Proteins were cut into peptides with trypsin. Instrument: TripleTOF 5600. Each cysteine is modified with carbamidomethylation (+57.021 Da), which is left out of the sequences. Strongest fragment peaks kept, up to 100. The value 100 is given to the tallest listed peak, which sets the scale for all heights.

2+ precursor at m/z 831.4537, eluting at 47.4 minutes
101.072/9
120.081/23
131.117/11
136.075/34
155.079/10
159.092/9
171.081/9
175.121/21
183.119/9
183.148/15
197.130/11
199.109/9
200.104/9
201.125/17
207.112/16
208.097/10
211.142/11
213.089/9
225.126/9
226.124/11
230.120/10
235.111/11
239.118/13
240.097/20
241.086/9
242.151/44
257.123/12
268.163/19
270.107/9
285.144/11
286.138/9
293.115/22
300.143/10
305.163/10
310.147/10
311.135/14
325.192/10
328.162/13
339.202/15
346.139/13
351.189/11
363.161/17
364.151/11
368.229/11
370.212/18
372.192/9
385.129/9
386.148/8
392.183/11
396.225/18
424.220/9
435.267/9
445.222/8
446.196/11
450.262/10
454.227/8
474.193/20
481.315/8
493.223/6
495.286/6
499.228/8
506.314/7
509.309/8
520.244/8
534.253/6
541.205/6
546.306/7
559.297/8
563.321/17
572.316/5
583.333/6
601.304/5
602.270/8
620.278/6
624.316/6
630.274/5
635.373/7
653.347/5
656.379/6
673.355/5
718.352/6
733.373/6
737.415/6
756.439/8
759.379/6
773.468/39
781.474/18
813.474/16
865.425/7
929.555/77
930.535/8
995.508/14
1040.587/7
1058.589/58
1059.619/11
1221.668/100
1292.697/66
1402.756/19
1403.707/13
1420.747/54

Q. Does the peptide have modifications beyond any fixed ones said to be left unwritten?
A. None to report.

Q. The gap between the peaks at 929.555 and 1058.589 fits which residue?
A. Between the peaks lies a gap of 129.034, matching glutamate (E), for which the residue mass is 129.043.

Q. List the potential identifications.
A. IQQAYEVGPIGALFR (99%)

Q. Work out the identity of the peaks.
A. 101.072 = immonium Q; 120.081 = immonium F; 136.075 = immonium Y; 175.121 = y1; 183.148 = internal PI-CO; 200.104 = internal QA; 211.142 = internal PI; 225.126 = b2-NH3; 242.151 = b2; 257.123 = internal QQ; 286.138 = internal EVG; 293.115 = internal YE; 305.163 = y2-NH3; 328.162 = internal QQA; 339.202 = internal PIGA; 346.139 = internal AYE-H2O; 364.151 = internal AYE; 370.212 = b3; 392.183 = internal YEV; 424.220 = b4-NH3; 435.267 = y3; 506.314 = y4; 546.306 = y5-NH3; 563.321 = y5; 756.439 = y7-NH3; 773.468 = y7; 813.474 = y8-NH3; 929.555 = y9; 1040.587 = y10-H2O; 1058.589 = y10; 1221.668 = y11; 1292.697 = y12; 1402.756 = y13-H2O; 1403.707 = y13-NH3; 1420.747 = y13